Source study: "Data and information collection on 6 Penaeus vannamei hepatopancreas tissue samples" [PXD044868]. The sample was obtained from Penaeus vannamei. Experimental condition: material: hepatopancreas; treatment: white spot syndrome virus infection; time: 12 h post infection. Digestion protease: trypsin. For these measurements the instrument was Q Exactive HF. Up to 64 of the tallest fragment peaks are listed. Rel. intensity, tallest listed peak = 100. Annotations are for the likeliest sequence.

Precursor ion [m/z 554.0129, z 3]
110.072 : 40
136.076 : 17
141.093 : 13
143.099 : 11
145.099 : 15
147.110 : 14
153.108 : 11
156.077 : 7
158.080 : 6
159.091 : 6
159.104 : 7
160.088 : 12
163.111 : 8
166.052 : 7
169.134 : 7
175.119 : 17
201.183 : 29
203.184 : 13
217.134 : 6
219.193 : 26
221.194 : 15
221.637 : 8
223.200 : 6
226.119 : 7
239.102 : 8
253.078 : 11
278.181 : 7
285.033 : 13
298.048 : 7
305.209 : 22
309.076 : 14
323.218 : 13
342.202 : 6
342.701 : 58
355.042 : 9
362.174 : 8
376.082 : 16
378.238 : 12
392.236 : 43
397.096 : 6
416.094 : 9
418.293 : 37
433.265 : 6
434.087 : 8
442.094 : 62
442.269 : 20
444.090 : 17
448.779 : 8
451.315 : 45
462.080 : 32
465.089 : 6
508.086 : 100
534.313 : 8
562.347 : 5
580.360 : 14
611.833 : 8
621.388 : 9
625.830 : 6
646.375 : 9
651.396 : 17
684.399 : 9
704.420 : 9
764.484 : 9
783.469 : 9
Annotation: y1 +K(+304.21) at 451.315 | y2 +E at 580.360 | y3 +A at 651.396 | y4 +L at 764.484 | b1 +(+304.21)-H at 442.269 | b1++ at 221.637 | b2++ +I at 278.181 | b3 +E at 684.399 | b3++ at 342.701 | b4 +V at 783.469 | b4++ at 392.236 | b5++ +I at 448.779 | y2-H2O at 562.347 | internal IEV at 342.202 | immonium H at 110.072
Candidate: (+304.21)-HIEVILAEK(+304.21), firm
Modified residues: an iTRAQ 8-plex tag on the N-terminus and an iTRAQ 8-plex tag on K9
Calculated mass: 1659.0181 Da
Source protein: Large ribosomal subunit protein uL22 (C7M84_005505, A0A423THI6)
Residues: 145-153
Specificity: one end was not made by the enzyme